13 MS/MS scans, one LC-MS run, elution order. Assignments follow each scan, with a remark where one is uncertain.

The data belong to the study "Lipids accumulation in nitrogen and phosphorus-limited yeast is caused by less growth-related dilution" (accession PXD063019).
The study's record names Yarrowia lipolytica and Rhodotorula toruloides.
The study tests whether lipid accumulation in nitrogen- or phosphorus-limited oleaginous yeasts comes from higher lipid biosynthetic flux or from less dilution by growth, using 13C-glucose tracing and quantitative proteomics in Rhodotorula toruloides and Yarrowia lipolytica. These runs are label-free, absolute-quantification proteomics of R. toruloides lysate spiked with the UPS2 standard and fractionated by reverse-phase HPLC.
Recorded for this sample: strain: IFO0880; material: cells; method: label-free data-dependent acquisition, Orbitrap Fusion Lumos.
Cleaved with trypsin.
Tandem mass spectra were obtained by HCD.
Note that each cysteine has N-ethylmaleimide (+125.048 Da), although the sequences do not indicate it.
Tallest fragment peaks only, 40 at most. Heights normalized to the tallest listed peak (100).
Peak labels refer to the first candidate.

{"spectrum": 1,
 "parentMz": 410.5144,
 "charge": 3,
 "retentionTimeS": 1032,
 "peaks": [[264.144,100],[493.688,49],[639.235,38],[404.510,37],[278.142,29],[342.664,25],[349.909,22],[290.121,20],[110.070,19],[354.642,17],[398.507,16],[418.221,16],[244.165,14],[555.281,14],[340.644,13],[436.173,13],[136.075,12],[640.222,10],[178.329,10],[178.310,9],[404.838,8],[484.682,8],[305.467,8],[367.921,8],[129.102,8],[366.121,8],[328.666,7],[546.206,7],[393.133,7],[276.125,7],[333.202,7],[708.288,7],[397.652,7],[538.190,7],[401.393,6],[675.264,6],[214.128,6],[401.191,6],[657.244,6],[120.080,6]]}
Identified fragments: 244.17 is y2 | 675.26 is y5 | 214.13 is b2 | 418.22 is b4 | 555.28 is b5 | 278.14 is b5^2 | 708.29 is b6 | 354.64 is b6^2 | 436.17 is b7^2 | 493.69 is b8^2 | 129.10 is y1-H2O | 657.24 is y5-H2O | 397.65 is y6-H2O^2 | 401.19 is b4-NH3 | 484.68 is b8-H2O^2 | 333.20 is a3 | 404.51 is parent-H2O^3 | 404.84 is parent-NH3^3 | 110.07 is immonium H | 120.08 is immonium F | 136.08 is immonium Y
Candidate: GRFGHEYDPK with an aluminium ion in place of three protons (+23.958 Da) (unlocalised) [probable, 90%]

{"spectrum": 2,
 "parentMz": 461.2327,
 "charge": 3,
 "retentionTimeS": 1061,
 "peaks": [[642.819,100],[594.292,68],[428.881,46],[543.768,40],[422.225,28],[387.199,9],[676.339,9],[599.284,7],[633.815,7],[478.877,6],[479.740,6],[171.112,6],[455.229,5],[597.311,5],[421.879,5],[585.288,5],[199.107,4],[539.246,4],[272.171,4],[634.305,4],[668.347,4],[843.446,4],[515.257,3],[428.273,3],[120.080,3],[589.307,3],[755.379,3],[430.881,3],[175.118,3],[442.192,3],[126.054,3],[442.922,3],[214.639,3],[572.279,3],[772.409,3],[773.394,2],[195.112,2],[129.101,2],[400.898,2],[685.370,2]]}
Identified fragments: 175.12 is y1 | 272.17 is y2 | 428.27 is y3 | 214.64 is y3^2 | 685.37 is y6 | 772.41 is y7 | 843.45 is y8 | 422.23 is y8^2 | 479.74 is y9^2 | 515.26 is y10^2 | 543.77 is y11^2 | 594.29 is y12^2 | 642.82 is y13^2 | 428.88 is y13^3 | 195.11 is b2 | 539.25 is b6 | 597.31 is y5-NH3 | 668.35 is y6-NH3 | 755.38 is y7-NH3 | 585.29 is y12-H2O^2 | 633.82 is y13-H2O^2 | 634.31 is y13-NH3^2 | 455.23 is parent-H2O^3 | 171.11 is internal PT-CO | 199.11 is internal PT | 442.19 is internal PTGAD
Candidate: PPTGADASAGERPR [confident, 99%]
Modified residues: none; Molecular formula: C56H92N20O21; Cleavages seen: 11 of 13; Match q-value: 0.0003; Taxon: Rhodotorula toruloides; Cleavage: one end was not made by the enzyme

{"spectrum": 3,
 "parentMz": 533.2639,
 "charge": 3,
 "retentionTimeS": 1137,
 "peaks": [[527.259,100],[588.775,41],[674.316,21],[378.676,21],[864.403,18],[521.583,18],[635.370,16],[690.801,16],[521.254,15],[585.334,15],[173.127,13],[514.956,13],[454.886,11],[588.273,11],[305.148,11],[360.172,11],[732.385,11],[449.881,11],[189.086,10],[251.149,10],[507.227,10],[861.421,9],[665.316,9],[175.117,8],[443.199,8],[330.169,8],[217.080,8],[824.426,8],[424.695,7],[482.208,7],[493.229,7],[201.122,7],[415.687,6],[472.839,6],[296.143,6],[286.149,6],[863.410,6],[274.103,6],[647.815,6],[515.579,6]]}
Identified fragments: 175.12 is y1 | 585.33 is y5 | 674.32 is y12^2 | 449.88 is y12^3 | 251.15 is b2 | 732.39 is b7 | 443.20 is b8^2 | 507.23 is b9^2 | 647.82 is b12^2 | 286.15 is y2-H2O | 424.70 is y7-H2O^2 | 482.21 is y8-NH3^2 | 665.32 is y12-H2O^2 | 527.26 is parent-H2O^3
Candidate: LHRPGGNEQPIAER with an aluminium ion in place of three protons (+23.958 Da); the site is not settled [possible, 40%]

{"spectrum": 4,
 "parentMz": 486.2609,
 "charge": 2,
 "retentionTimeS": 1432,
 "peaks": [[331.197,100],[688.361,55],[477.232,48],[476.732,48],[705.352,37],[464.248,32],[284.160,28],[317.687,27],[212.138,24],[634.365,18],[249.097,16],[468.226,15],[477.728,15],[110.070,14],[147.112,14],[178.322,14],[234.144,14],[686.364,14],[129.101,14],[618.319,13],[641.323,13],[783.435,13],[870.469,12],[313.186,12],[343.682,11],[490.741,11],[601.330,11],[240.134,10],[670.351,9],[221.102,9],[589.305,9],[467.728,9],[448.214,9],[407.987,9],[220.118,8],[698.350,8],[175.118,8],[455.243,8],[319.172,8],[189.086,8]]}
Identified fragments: 147.11 is y1 | 234.14 is y2 | 331.20 is y3 | 601.33 is y6 | 670.35 is y7 | 783.44 is y8 | 870.47 is y9 | 189.09 is b2 | 641.32 is b7 | 129.10 is y1-H2O | 313.19 is y3-H2O | 284.16 is b3-H2O
Candidate: TSLS(-18.01)NGVPSK [possible, 55%]

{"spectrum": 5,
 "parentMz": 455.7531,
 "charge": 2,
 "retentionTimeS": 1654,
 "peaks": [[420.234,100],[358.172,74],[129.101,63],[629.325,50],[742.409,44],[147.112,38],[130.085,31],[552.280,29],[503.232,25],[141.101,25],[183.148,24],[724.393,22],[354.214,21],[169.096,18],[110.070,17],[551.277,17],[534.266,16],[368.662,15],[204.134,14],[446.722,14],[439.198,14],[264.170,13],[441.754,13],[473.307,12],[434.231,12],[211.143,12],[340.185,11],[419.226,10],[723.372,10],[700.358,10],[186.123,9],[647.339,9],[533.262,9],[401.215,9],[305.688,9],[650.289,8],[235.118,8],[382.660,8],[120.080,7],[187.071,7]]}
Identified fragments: 147.11 is y1 | 204.13 is y2 | 419.23 is y4 | 629.33 is y6 | 742.41 is y7 | 420.23 is y8^2 | 169.10 is b2 | 129.10 is y1-H2O | 130.09 is y1-NH3 | 186.12 is y2-H2O | 401.22 is y4-H2O | 724.39 is y7-H2O | 264.17 is b3-H2O | 141.10 is a2 | 183.15 is internal PL-CO | 211.14 is internal PL
Candidate: APLE(-18.01)VNTGK [possible, 55%]; alternatively APLEVNT(-18.01)GK [unlikely, 30%]
These differ only in where the modification sits.

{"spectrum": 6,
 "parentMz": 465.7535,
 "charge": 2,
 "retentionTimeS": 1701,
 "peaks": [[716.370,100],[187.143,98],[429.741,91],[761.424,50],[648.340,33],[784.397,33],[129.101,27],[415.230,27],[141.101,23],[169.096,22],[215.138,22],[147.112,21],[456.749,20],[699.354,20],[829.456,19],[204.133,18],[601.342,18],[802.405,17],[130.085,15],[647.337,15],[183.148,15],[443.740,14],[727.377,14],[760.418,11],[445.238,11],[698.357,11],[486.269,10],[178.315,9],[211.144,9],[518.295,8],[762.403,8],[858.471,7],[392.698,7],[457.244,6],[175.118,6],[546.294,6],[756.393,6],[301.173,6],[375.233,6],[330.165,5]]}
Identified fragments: 147.11 is y1 | 204.13 is y2 | 445.24 is y5 | 601.34 is y6 | 301.17 is y6^2 | 716.37 is y7 | 829.46 is y8 | 415.23 is y8^2 | 215.14 is b2 | 330.17 is b3 | 486.27 is b4 | 727.38 is b7 | 784.40 is b8 | 392.70 is b8^2 | 129.10 is y1-H2O | 130.09 is y1-NH3 | 698.36 is y7-H2O | 699.35 is y7-NH3 | 187.14 is a2 | 756.39 is a8 | 456.75 is parent-H2O^2 | 457.24 is parent-NH3^2
Candidate: TLDRPSGGK [confident, 99%]
Modified residues: none; Molecular formula: C38H67N13O14; Cleavages seen: 6 of 8; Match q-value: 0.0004; Cleavage: one end was not made by the enzyme

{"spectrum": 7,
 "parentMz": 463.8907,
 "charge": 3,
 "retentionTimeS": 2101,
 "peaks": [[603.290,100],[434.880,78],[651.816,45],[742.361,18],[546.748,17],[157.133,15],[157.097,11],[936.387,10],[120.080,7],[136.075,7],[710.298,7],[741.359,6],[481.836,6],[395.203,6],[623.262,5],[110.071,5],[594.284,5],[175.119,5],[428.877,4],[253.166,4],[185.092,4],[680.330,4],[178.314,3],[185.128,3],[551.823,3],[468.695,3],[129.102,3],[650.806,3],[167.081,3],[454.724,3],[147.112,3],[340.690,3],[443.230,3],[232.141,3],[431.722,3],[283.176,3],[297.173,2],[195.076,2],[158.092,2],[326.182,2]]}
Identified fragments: 175.12 is y1 | 232.14 is y2 | 395.20 is y3 | 623.26 is y4 | 710.30 is y5 | 936.39 is y7 | 468.70 is y7^2 | 546.75 is y8^2 | 603.29 is y9^2 | 651.82 is y10^2 | 434.88 is y10^3 | 185.09 is b2 | 340.69 is b6^2 | 158.09 is y1-NH3 | 594.28 is y9-H2O^2 | 167.08 is b2-H2O | 157.10 is a2 | 136.08 is immonium Y
Candidate: SPLRPESCYGR [confident, 99%]
Modified residues: only the fixed ones; Molecular formula: C59H92N18O19S; Cleavages seen: 9 of 10; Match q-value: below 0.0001; Cleavage: one end was not made by the enzyme

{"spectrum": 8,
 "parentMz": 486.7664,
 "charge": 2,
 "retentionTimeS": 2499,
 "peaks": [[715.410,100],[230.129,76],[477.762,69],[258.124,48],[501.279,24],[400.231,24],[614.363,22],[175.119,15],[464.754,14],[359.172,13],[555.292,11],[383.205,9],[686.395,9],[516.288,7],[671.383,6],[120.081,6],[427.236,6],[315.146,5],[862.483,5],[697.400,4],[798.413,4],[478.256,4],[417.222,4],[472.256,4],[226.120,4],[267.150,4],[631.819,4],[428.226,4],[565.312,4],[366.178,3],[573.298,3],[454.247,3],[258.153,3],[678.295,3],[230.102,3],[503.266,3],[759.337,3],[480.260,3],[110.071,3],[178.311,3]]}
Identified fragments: nothing assigned
Candidate: unknown

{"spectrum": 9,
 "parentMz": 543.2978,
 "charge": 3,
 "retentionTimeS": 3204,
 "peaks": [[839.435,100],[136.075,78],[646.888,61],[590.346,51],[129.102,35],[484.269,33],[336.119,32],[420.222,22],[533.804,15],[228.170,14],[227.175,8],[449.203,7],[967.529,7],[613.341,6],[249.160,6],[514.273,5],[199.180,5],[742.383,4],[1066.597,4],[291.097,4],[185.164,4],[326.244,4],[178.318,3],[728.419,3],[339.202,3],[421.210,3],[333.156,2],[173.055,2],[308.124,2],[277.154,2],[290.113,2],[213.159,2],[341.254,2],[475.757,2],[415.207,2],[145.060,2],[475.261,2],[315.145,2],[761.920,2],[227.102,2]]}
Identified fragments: 415.21 is y3 | 514.27 is y4 | 613.34 is y5 | 742.38 is y6 | 839.44 is y7 | 420.22 is y7^2 | 967.53 is y8 | 484.27 is y8^2 | 1066.60 is y9 | 533.80 is y9^2 | 590.35 is y10^2 | 646.89 is y11^2 | 728.42 is y12^2 | 173.06 is b2 | 336.12 is b3 | 449.20 is b4 | 475.26 is y8-H2O^2 | 475.76 is y8-NH3^2 | 145.06 is a2 | 308.12 is a3 | 421.21 is a4 | 185.16 is internal IV-CO | 199.18 is internal II-CO | 213.16 is internal IV | 227.10 is internal PE | 227.18 is internal II | 228.17 is internal VK | 249.16 is internal YI-CO | 277.15 is internal YI | 326.24 is internal IIV | 341.25 is internal IVK | 136.08 is immonium Y
Candidate: DGYIIVKPEVVH(+15.99)SR [likely, 70%]

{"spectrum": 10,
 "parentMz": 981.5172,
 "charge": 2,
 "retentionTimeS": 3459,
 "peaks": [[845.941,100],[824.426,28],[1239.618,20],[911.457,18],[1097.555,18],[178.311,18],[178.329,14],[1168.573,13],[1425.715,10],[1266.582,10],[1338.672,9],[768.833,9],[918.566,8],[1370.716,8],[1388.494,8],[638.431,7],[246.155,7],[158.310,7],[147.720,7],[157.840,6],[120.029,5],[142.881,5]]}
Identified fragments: 246.16 is y2 | 824.43 is y8 | 911.46 is y9 | 1097.56 is y11 | 1168.57 is y12 | 1239.62 is y13 | 1425.72 is y15 | 845.94 is y18^2
Candidate: SLAPPASVAASVSPPPTADAR [probable, 90%]
Modified residues: none; Molecular formula: C85H140N24O29; Cleavages seen: 8 of 20; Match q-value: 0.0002; Cleavage: one end was not made by the enzyme

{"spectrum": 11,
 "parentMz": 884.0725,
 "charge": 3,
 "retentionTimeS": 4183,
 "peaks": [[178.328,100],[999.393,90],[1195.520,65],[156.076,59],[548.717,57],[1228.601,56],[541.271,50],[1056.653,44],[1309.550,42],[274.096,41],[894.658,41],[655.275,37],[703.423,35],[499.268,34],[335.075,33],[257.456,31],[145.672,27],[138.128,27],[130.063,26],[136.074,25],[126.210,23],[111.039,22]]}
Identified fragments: 156.08 is y1 | 541.27 is y6 | 1228.60 is y13 | 999.39 is b8 | 548.72 is b9^2 | 1195.52 is b10 | 1309.55 is b11 | 655.28 is b11^2 | 136.07 is immonium Y
Candidate: AYEGHYDYPVNLGESATEIGGSLAH [probable, 90%]
Modified residues: none; Molecular formula: C117H168N30O41; Cleavages seen: 7 of 24; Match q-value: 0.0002; Cleavage: one end was not made by the enzyme

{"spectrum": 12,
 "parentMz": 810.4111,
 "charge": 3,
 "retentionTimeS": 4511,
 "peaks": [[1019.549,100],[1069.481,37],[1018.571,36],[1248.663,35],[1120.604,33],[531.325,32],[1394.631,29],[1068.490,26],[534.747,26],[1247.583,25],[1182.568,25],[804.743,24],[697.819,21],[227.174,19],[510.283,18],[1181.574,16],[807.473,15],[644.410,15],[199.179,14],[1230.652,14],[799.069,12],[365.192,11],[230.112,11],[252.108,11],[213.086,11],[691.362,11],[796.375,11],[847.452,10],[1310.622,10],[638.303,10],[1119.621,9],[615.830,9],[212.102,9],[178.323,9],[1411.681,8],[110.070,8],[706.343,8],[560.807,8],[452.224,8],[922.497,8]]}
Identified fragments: 531.33 is y5 | 644.41 is y6 | 807.47 is y7 | 922.50 is y8 | 1019.55 is y9 | 510.28 is y9^2 | 1120.60 is y10 | 560.81 is y10^2 | 1248.66 is y11 | 252.11 is b2 | 365.19 is b3 | 452.22 is b4 | 638.30 is b5 | 796.38 is b7 | 1068.49 is b10 | 534.75 is b10^2 | 1181.57 is b11 | 1230.65 is y11-H2O | 615.83 is y11-H2O^2 | 804.74 is parent-NH3^3 | 212.10 is internal QT-H2O | 213.09 is internal PN(+0.98) | 230.11 is internal QT | 110.07 is immonium H
Candidate: HNISWGTTNGIQTPN(+0.98)YIGSLVR [probable, 95%]
Modified residues: deamidation on N15; Molecular formula: C107H165N31O34; Cleavages seen: 13 of 21; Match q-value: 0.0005

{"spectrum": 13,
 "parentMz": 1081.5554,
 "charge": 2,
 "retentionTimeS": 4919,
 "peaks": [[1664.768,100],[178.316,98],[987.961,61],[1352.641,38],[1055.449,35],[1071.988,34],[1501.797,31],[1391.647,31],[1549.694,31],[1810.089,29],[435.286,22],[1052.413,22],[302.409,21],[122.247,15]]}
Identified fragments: 1055.45 is y8 | 1352.64 is y11 | 1664.77 is y14 | 1549.69 is y13-H2O
Candidate: LLSLAPSQAIIYTDAECTK [possible, 60%]